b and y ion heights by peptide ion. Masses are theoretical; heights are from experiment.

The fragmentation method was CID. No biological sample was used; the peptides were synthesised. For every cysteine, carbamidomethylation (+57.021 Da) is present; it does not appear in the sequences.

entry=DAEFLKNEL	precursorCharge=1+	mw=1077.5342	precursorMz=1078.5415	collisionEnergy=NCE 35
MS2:
m/z:316.114; RelativeIntensity:4; annotation:b3
m/z:375.187; RelativeIntensity:1; annotation:y3
m/z:463.182; RelativeIntensity:19; annotation:b4
m/z:503.282; RelativeIntensity:28; annotation:y4
m/z:576.266; RelativeIntensity:43; annotation:b5
m/z:616.366; RelativeIntensity:16; annotation:y5
m/z:704.361; RelativeIntensity:7; annotation:b6
m/z:763.435; RelativeIntensity:22; annotation:y6
m/z:818.404; RelativeIntensity:41; annotation:b7
m/z:892.477; RelativeIntensity:9; annotation:y7
m/z:947.447; RelativeIntensity:100; annotation:b8
m/z:963.515; RelativeIntensity:37; annotation:y8

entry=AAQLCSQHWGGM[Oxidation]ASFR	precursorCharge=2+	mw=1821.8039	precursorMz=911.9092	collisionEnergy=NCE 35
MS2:
m/z:409.219; RelativeIntensity:10; annotation:y3
m/z:480.257; RelativeIntensity:20; annotation:y4
m/z:684.313; RelativeIntensity:20; annotation:y6
m/z:720.301; RelativeIntensity:20; annotation:y12(2+)
m/z:741.335; RelativeIntensity:100; annotation:y7
m/z:759.345; RelativeIntensity:10; annotation:b7
m/z:776.843; RelativeIntensity:40; annotation:y13(2+)
m/z:840.872; RelativeIntensity:20; annotation:y14(2+)
m/z:896.404; RelativeIntensity:60; annotation:b8
m/z:927.414; RelativeIntensity:70; annotation:y8
m/z:1064.473; RelativeIntensity:70; annotation:y9
m/z:1082.484; RelativeIntensity:80; annotation:b9
m/z:1139.505; RelativeIntensity:20; annotation:b10
m/z:1192.532; RelativeIntensity:20; annotation:y10
m/z:1279.564; RelativeIntensity:40; annotation:y11
m/z:1439.594; RelativeIntensity:20; annotation:y12

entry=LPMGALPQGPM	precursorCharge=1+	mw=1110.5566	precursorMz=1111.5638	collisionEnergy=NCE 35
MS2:
m/z:470.243; RelativeIntensity:8; annotation:b5
m/z:529.244; RelativeIntensity:100; annotation:y5
m/z:583.327; RelativeIntensity:22; annotation:b6
m/z:642.328; RelativeIntensity:12; annotation:y6
m/z:680.380; RelativeIntensity:2; annotation:b7
m/z:770.387; RelativeIntensity:4; annotation:y8
m/z:808.439; RelativeIntensity:19; annotation:b8
m/z:865.460; RelativeIntensity:31; annotation:b9
m/z:901.427; RelativeIntensity:6; annotation:y9
m/z:962.513; RelativeIntensity:5; annotation:b10
m/z:998.480; RelativeIntensity:8; annotation:y10

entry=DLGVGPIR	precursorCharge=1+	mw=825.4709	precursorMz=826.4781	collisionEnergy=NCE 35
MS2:
m/z:385.208; RelativeIntensity:1; annotation:b4
m/z:442.230; RelativeIntensity:2; annotation:b5
m/z:598.367; RelativeIntensity:4; annotation:y6
m/z:711.451; RelativeIntensity:100; annotation:y7

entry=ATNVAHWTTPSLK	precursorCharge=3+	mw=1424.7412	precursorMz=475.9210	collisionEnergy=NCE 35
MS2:
m/z:173.092; RelativeIntensity:4; annotation:b2
m/z:287.135; RelativeIntensity:1; annotation:b3
m/z:386.203; RelativeIntensity:4; annotation:b4
m/z:416.732; RelativeIntensity:1; annotation:y7(2+)
m/z:444.282; RelativeIntensity:4; annotation:y4
m/z:485.261; RelativeIntensity:2; annotation:y8(2+)
m/z:520.780; RelativeIntensity:19; annotation:y9(2+)
m/z:545.329; RelativeIntensity:2; annotation:y5
m/z:570.314; RelativeIntensity:9; annotation:y10(2+)
m/z:627.336; RelativeIntensity:100; annotation:y11(2+)
m/z:646.377; RelativeIntensity:3; annotation:y6
m/z:677.859; RelativeIntensity:9; annotation:y12(2+)
m/z:832.456; RelativeIntensity:1; annotation:y7

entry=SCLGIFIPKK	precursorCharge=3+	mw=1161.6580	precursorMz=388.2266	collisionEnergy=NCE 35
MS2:
m/z:186.634; RelativeIntensity:4; annotation:y3(2+)
m/z:243.176; RelativeIntensity:2; annotation:y4(2+)
m/z:248.070; RelativeIntensity:16; annotation:b2
m/z:316.710; RelativeIntensity:4; annotation:y5(2+)
m/z:361.154; RelativeIntensity:3; annotation:b3
m/z:372.261; RelativeIntensity:29; annotation:y3
m/z:373.252; RelativeIntensity:8; annotation:y6(2+)
m/z:401.763; RelativeIntensity:13; annotation:y7(2+)
m/z:418.175; RelativeIntensity:2; annotation:b4
m/z:458.305; RelativeIntensity:100; annotation:y8(2+)
m/z:485.345; RelativeIntensity:5; annotation:y4
m/z:531.260; RelativeIntensity:5; annotation:b5
m/z:538.320; RelativeIntensity:8; annotation:y9(2+)
m/z:632.413; RelativeIntensity:7; annotation:y5
m/z:678.328; RelativeIntensity:11; annotation:b6

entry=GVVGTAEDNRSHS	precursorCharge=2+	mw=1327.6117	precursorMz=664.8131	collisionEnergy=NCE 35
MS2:
m/z:243.109; RelativeIntensity:3; annotation:y2
m/z:256.166; RelativeIntensity:3; annotation:b3
m/z:313.187; RelativeIntensity:2; annotation:b4
m/z:330.141; RelativeIntensity:3; annotation:y3
m/z:414.235; RelativeIntensity:4; annotation:b5
m/z:458.199; RelativeIntensity:4; annotation:y8(2+)
m/z:485.272; RelativeIntensity:9; annotation:b6
m/z:486.242; RelativeIntensity:5; annotation:y4
m/z:508.723; RelativeIntensity:11; annotation:y9(2+)
m/z:537.234; RelativeIntensity:45; annotation:y10(2+)
m/z:543.762; RelativeIntensity:5; annotation:b11(2+)
m/z:586.768; RelativeIntensity:96; annotation:y11(2+)
m/z:600.285; RelativeIntensity:34; annotation:y5
m/z:612.292; RelativeIntensity:100; annotation:b12(2+)
m/z:614.314; RelativeIntensity:4; annotation:b7
m/z:636.302; RelativeIntensity:4; annotation:y12(2+)
m/z:715.312; RelativeIntensity:20; annotation:y6
m/z:729.341; RelativeIntensity:8; annotation:b8
m/z:843.384; RelativeIntensity:2; annotation:b9
m/z:844.354; RelativeIntensity:35; annotation:y7
m/z:915.391; RelativeIntensity:36; annotation:y8
m/z:999.485; RelativeIntensity:12; annotation:b10
m/z:1016.439; RelativeIntensity:11; annotation:y9
m/z:1073.461; RelativeIntensity:27; annotation:y10
m/z:1086.517; RelativeIntensity:16; annotation:b11
m/z:1172.529; RelativeIntensity:4; annotation:y11

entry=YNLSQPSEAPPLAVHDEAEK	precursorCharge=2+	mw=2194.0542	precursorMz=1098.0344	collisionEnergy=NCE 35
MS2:
m/z:391.198; RelativeIntensity:2; annotation:b3
m/z:476.235; RelativeIntensity:3; annotation:y4
m/z:478.230; RelativeIntensity:2; annotation:b4
m/z:591.262; RelativeIntensity:4; annotation:y5
m/z:603.312; RelativeIntensity:2; annotation:y11(2+)
m/z:606.288; RelativeIntensity:9; annotation:b5
m/z:703.341; RelativeIntensity:1; annotation:b6
m/z:728.321; RelativeIntensity:14; annotation:y6
m/z:795.394; RelativeIntensity:5; annotation:y15(2+)
m/z:827.389; RelativeIntensity:10; annotation:y7
m/z:859.423; RelativeIntensity:3; annotation:y16(2+)
m/z:860.420; RelativeIntensity:1; annotation:b16(2+)
m/z:898.427; RelativeIntensity:10; annotation:y8
m/z:902.939; RelativeIntensity:8; annotation:y17(2+)
m/z:919.416; RelativeIntensity:4; annotation:b8
m/z:959.481; RelativeIntensity:8; annotation:y18(2+)
m/z:960.460; RelativeIntensity:2; annotation:b18(2+)
m/z:990.453; RelativeIntensity:21; annotation:b9
m/z:1011.511; RelativeIntensity:2; annotation:y9
m/z:1016.503; RelativeIntensity:5; annotation:y19(2+)
m/z:1024.982; RelativeIntensity:4; annotation:b19(2+)
m/z:1108.563; RelativeIntensity:4; annotation:y10
m/z:1205.616; RelativeIntensity:100; annotation:y11
m/z:1276.653; RelativeIntensity:23; annotation:y12
m/z:1297.642; RelativeIntensity:3; annotation:b12
m/z:1368.679; RelativeIntensity:3; annotation:b13
m/z:1405.696; RelativeIntensity:2; annotation:y13
m/z:1467.748; RelativeIntensity:5; annotation:b14
m/z:1492.728; RelativeIntensity:3; annotation:y14
m/z:1589.781; RelativeIntensity:77; annotation:y15
m/z:1604.807; RelativeIntensity:3; annotation:b15
m/z:1719.834; RelativeIntensity:5; annotation:b16
m/z:1804.871; RelativeIntensity:1; annotation:y17
m/z:1848.876; RelativeIntensity:1; annotation:b17
m/z:1919.913; RelativeIntensity:1; annotation:b18

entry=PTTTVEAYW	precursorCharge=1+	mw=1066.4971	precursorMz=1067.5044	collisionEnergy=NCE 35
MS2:
m/z:368.160; RelativeIntensity:2; annotation:y2
m/z:401.203; RelativeIntensity:3; annotation:b4
m/z:439.198; RelativeIntensity:3; annotation:y3
m/z:500.271; RelativeIntensity:8; annotation:b5
m/z:629.314; RelativeIntensity:22; annotation:b6
m/z:667.309; RelativeIntensity:2; annotation:y5
m/z:700.351; RelativeIntensity:41; annotation:b7
m/z:863.415; RelativeIntensity:100; annotation:b8
m/z:869.404; RelativeIntensity:3; annotation:y7

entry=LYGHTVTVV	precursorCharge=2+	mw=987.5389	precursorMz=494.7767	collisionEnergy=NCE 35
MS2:
m/z:217.155; RelativeIntensity:15; annotation:y2
m/z:277.155; RelativeIntensity:6; annotation:b2
m/z:318.202; RelativeIntensity:7; annotation:y3
m/z:334.176; RelativeIntensity:1; annotation:b3
m/z:386.703; RelativeIntensity:4; annotation:b7(2+)
m/z:417.271; RelativeIntensity:3; annotation:y4
m/z:436.237; RelativeIntensity:100; annotation:b8(2+)
m/z:438.235; RelativeIntensity:5; annotation:y8(2+)
m/z:471.235; RelativeIntensity:20; annotation:b4
m/z:518.318; RelativeIntensity:2; annotation:y5
m/z:572.283; RelativeIntensity:2; annotation:b5
m/z:655.377; RelativeIntensity:2; annotation:y6
m/z:671.351; RelativeIntensity:25; annotation:b6
m/z:712.399; RelativeIntensity:19; annotation:y7
m/z:772.399; RelativeIntensity:34; annotation:b7
m/z:871.467; RelativeIntensity:74; annotation:b8
m/z:875.462; RelativeIntensity:2; annotation:y8

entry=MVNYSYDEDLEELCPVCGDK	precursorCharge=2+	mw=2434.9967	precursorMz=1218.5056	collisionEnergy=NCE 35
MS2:
m/z:479.192; RelativeIntensity:20; annotation:y4
m/z:508.222; RelativeIntensity:3; annotation:b4
m/z:578.260; RelativeIntensity:4; annotation:y5
m/z:595.254; RelativeIntensity:4; annotation:b5
m/z:675.313; RelativeIntensity:87; annotation:y6
m/z:758.318; RelativeIntensity:2; annotation:b6
m/z:835.344; RelativeIntensity:100; annotation:y7
m/z:839.850; RelativeIntensity:1; annotation:y14(2+)
m/z:873.345; RelativeIntensity:5; annotation:b7
m/z:948.428; RelativeIntensity:29; annotation:y8
m/z:964.898; RelativeIntensity:3; annotation:y16(2+)
m/z:1002.387; RelativeIntensity:9; annotation:b8
m/z:1046.430; RelativeIntensity:4; annotation:y17(2+)
m/z:1077.470; RelativeIntensity:53; annotation:y9
m/z:1103.451; RelativeIntensity:14; annotation:y18(2+)
m/z:1117.414; RelativeIntensity:9; annotation:b9
m/z:1152.985; RelativeIntensity:1; annotation:y19(2+)
m/z:1206.513; RelativeIntensity:24; annotation:y10
m/z:1230.498; RelativeIntensity:4; annotation:b10
m/z:1319.597; RelativeIntensity:17; annotation:y11
m/z:1359.541; RelativeIntensity:15; annotation:b11
m/z:1434.624; RelativeIntensity:20; annotation:y12
m/z:1488.583; RelativeIntensity:13; annotation:b12
m/z:1563.667; RelativeIntensity:13; annotation:y13
m/z:1601.668; RelativeIntensity:38; annotation:b13
m/z:1678.693; RelativeIntensity:20; annotation:y14
m/z:1761.698; RelativeIntensity:27; annotation:b14
m/z:1841.757; RelativeIntensity:11; annotation:y15
m/z:1928.789; RelativeIntensity:10; annotation:y16
m/z:1957.819; RelativeIntensity:6; annotation:b16

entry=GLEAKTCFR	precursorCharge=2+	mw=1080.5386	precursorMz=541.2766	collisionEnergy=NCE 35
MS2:
m/z:171.113; RelativeIntensity:12; annotation:b2
m/z:175.119; RelativeIntensity:2; annotation:y1
m/z:300.155; RelativeIntensity:13; annotation:b3
m/z:322.187; RelativeIntensity:4; annotation:y2
m/z:356.184; RelativeIntensity:5; annotation:y5(2+)
m/z:371.193; RelativeIntensity:13; annotation:b4
m/z:391.703; RelativeIntensity:39; annotation:y6(2+)
m/z:456.224; RelativeIntensity:26; annotation:y7(2+)
m/z:482.218; RelativeIntensity:20; annotation:y3
m/z:499.287; RelativeIntensity:4; annotation:b5
m/z:512.766; RelativeIntensity:6; annotation:y8(2+)
m/z:583.266; RelativeIntensity:100; annotation:y4
m/z:600.335; RelativeIntensity:6; annotation:b6
m/z:711.361; RelativeIntensity:48; annotation:y5
m/z:760.366; RelativeIntensity:2; annotation:b7
m/z:782.398; RelativeIntensity:46; annotation:y6
m/z:907.434; RelativeIntensity:4; annotation:b8
m/z:911.440; RelativeIntensity:16; annotation:y7

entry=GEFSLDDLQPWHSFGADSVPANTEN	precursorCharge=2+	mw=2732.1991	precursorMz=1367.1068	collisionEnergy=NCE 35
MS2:
m/z:477.194; RelativeIntensity:3; annotation:y4
m/z:645.284; RelativeIntensity:100; annotation:y6
m/z:649.283; RelativeIntensity:1; annotation:b6
m/z:744.352; RelativeIntensity:4; annotation:y7
m/z:764.310; RelativeIntensity:2; annotation:b7
m/z:831.384; RelativeIntensity:2; annotation:y8
m/z:877.394; RelativeIntensity:4; annotation:b8
m/z:946.411; RelativeIntensity:2; annotation:y9
m/z:1005.452; RelativeIntensity:9; annotation:b9
m/z:1017.448; RelativeIntensity:1; annotation:y10
m/z:1074.470; RelativeIntensity:5; annotation:y11
m/z:1093.495; RelativeIntensity:1; annotation:b20(2+)
m/z:1186.035; RelativeIntensity:4; annotation:b22(2+)
m/z:1221.538; RelativeIntensity:2; annotation:y12
m/z:1236.559; RelativeIntensity:3; annotation:b23(2+)
m/z:1288.584; RelativeIntensity:2; annotation:b11
m/z:1301.080; RelativeIntensity:6; annotation:b24(2+)
m/z:1308.570; RelativeIntensity:2; annotation:y13
m/z:1425.643; RelativeIntensity:5; annotation:b12
m/z:1445.629; RelativeIntensity:5; annotation:y14
m/z:1512.675; RelativeIntensity:3; annotation:b13
m/z:1631.708; RelativeIntensity:1; annotation:y15
m/z:1659.744; RelativeIntensity:12; annotation:b14
m/z:1716.765; RelativeIntensity:4; annotation:b15
m/z:1728.761; RelativeIntensity:39; annotation:y16
m/z:1787.802; RelativeIntensity:8; annotation:b16
m/z:1856.820; RelativeIntensity:1; annotation:y17
m/z:1902.829; RelativeIntensity:12; annotation:b17
m/z:1969.904; RelativeIntensity:3; annotation:y18
m/z:1989.861; RelativeIntensity:4; annotation:b18